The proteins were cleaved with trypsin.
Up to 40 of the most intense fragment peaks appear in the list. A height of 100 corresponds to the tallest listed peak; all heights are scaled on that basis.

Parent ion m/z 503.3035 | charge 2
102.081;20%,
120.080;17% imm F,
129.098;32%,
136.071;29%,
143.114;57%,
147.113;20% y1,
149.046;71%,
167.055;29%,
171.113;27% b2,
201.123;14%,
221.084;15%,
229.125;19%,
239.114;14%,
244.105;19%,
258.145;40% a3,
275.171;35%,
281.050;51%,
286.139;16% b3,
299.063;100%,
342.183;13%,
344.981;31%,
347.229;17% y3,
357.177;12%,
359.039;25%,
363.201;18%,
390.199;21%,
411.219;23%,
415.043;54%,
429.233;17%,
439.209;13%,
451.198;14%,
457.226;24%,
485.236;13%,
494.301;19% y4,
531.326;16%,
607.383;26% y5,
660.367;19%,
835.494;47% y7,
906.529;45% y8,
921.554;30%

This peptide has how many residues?
Residues: 9.

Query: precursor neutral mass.
From (m/z − 1.00728) × 2 we get 1004.592 Da.

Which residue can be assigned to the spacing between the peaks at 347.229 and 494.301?
Subtraction gives 147.072, which matches the residue mass of phenylalanine (F) (147.068).

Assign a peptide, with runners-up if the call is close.
VADILFSLK [99%]

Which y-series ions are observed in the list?
y1, y3, y4, y5, y7 and y8.

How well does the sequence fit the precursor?
Taking 503.3026 as the calculated m/z, the error equals +1.8 ppm.

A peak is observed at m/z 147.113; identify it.
For m/z 147.113, the assignment is y1: the last residue (K), charge 1+.

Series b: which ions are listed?
b2 and b3.